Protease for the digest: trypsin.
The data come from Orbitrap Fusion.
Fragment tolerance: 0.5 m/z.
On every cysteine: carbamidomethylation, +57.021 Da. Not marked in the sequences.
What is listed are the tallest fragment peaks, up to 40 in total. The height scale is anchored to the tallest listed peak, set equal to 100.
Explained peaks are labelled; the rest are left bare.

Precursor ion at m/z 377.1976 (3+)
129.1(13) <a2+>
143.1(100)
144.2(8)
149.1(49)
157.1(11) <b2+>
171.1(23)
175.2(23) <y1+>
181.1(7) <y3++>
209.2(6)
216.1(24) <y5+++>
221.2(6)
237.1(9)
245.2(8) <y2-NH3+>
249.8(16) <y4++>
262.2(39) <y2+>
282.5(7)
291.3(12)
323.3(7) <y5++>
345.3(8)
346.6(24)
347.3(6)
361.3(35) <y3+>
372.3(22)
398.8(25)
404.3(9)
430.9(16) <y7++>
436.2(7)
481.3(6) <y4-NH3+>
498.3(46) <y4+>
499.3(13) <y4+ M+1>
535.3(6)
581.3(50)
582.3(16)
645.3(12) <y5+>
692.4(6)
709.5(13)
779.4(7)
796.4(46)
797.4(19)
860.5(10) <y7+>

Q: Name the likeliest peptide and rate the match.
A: VGISQM(ox)HVSR
ID confidence: almost certain, 99%
Other possibilities: nothing close

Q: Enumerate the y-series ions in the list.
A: y1, y2, y3, y4, y5 and y7.

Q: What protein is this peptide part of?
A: RNA polymerase sigma-F factor (MSMEG_1804, A0QTD8), residues 227 to 236.